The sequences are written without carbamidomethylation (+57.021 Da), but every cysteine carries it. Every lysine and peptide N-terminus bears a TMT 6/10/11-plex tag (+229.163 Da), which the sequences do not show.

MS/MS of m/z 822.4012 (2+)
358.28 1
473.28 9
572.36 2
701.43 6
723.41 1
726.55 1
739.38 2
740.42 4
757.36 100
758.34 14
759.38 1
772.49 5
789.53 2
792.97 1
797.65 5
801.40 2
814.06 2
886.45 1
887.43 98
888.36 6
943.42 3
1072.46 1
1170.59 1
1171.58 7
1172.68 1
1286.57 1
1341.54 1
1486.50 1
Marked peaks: 358.28 (b1), 473.28 (b2), 572.36 (b3), 701.43 (b4), 740.42 (y6-NH3), 757.36 (y6), 758.34 (y6 iso1), 772.49 (b5), 887.43 (b6), 888.36 (b6 iso1), 943.42 (y8), 1170.59 (b8), 1171.58 (y10), 1172.68 (y10 iso1)
Putative peptide: QDVEADPWGNQR [firm]
Mods: only the fixed ones | Molecular formula: C67[13C]4H107N20[15N]O24 | Bond coverage: 7 of 11 | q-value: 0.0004 | Protein match: Cyanocobalamin reductase / alkylcobalamin dealkylase (MMACHC, Q9Y4U1) | Species: Homo sapiens | Precursor neutral mass: 1642.788 Da

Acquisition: Sampled organism(s): Homo sapiens. Sample details: fraction: 5. Enzyme: trypsin. Run on Orbitrap Fusion Lumos, fragmented with CID. MS2 resolution: low (0.5 m/z tolerance).